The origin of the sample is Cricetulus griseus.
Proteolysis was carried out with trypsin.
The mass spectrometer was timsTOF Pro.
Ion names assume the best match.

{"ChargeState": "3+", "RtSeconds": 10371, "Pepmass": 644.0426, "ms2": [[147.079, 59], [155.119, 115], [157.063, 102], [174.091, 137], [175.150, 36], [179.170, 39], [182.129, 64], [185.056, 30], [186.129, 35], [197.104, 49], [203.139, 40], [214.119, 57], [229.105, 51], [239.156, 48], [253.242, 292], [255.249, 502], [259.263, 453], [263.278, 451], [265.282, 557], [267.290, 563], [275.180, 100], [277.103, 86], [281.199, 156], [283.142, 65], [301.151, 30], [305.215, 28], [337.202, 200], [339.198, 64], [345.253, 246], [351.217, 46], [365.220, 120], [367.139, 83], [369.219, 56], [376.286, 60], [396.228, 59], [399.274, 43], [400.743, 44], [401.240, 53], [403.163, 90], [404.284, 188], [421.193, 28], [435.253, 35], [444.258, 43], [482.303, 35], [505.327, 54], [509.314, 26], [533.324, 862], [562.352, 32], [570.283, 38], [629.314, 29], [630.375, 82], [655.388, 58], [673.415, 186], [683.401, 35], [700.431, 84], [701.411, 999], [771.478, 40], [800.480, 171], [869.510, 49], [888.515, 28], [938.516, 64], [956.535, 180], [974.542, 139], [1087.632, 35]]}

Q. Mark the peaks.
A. y2 203.139, int(VNS) 301.151, tag ion 305.215, a1 376.286, b1 404.284, a2 505.327, b2 533.324, b3 630.375, a4 673.415, b4-18 683.401, b4 701.411, b5 800.480, b6-18 869.510, b7-18 956.535, b7 974.542, b8 1087.632

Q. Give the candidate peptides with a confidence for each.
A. [+304.2071]-VEPAVSSIVNSIQVLA 0.99

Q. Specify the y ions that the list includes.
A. y2.